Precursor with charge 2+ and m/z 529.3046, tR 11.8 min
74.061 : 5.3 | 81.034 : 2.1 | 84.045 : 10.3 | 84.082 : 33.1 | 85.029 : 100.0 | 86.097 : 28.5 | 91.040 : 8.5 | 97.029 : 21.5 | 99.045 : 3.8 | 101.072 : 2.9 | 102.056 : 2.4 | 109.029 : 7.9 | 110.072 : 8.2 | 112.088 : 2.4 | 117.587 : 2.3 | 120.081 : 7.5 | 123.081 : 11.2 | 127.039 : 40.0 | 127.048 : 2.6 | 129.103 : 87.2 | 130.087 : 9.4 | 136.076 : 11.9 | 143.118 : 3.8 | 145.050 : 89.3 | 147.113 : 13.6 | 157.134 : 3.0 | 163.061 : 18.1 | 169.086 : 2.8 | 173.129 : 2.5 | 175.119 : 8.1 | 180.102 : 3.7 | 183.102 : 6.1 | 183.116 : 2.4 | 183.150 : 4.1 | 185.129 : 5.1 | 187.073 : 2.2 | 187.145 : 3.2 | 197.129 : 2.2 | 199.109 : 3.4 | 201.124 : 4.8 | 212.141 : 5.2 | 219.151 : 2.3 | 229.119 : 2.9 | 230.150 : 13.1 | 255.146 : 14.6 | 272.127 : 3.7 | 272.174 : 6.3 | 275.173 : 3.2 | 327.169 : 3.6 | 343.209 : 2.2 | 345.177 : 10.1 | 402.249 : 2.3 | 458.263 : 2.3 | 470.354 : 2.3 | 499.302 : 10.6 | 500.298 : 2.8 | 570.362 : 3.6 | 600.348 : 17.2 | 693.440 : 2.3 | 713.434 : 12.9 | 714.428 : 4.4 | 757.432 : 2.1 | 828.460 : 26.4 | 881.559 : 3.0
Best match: TKDITGGLPR, 99%
Formula: C45H80N14O15
Calculated mass: 1056.5928 Da
Share of listed intensity explained: 27%
Cleavages seen: 6 of 9
Measured neutral mass: 1056.595 Da
Order not fixed by the main ion series: T1-K2, G6-L8
Fragment ions:
74.061 : 5.3 a1 | 81.034 : 2.1 unassigned | 84.045 : 10.3 unassigned | 84.082 : 33.1 immonium K-17 | 85.029 : 100.0 unassigned | 86.097 : 28.5 immonium L/I | 91.040 : 8.5 unassigned | 97.029 : 21.5 unassigned | 99.045 : 3.8 unassigned | 101.072 : 2.9 unassigned | 102.056 : 2.4 unassigned | 109.029 : 7.9 unassigned | 110.072 : 8.2 unassigned | 112.088 : 2.4 immonium R-17 | 117.587 : 2.3 unassigned | 120.081 : 7.5 unassigned | 123.081 : 11.2 unassigned | 127.039 : 40.0 unassigned | 127.048 : 2.6 unassigned | 129.103 : 87.2 unassigned | 130.087 : 9.4 unassigned | 136.076 : 11.9 unassigned | 143.118 : 3.8 unassigned | 145.050 : 89.3 unassigned | 147.113 : 13.6 unassigned | 157.134 : 3.0 unassigned | 163.061 : 18.1 unassigned | 169.086 : 2.8 unassigned | 173.129 : 2.5 unassigned | 175.119 : 8.1 y1 | 180.102 : 3.7 unassigned | 183.102 : 6.1 unassigned | 183.116 : 2.4 unassigned | 183.150 : 4.1 unassigned | 185.129 : 5.1 unassigned | 187.073 : 2.2 unassigned | 187.145 : 3.2 unassigned | 197.129 : 2.2 unassigned | 199.109 : 3.4 unassigned | 201.124 : 4.8 unassigned | 212.141 : 5.2 b2-18 | 219.151 : 2.3 unassigned | 229.119 : 2.9 unassigned | 230.150 : 13.1 b2 | 255.146 : 14.6 y2-17 | 272.127 : 3.7 unassigned | 272.174 : 6.3 y2 | 275.173 : 3.2 unassigned | 327.169 : 3.6 b3-18 | 343.209 : 2.2 unassigned | 345.177 : 10.1 b3 | 402.249 : 2.3 unassigned | 458.263 : 2.3 b4 | 470.354 : 2.3 unassigned | 499.302 : 10.6 y5 | 500.298 : 2.8 unassigned | 570.362 : 3.6 unassigned | 600.348 : 17.2 y6 | 693.440 : 2.3 unassigned | 713.434 : 12.9 y7 | 714.428 : 4.4 unassigned | 757.432 : 2.1 unassigned | 828.460 : 26.4 y8 | 881.559 : 3.0 unassigned

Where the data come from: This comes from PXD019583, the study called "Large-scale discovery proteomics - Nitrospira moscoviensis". The sample comes from Nitrospira moscoviensis. The digestion used trypsin. The peptides were measured on Q Exactive.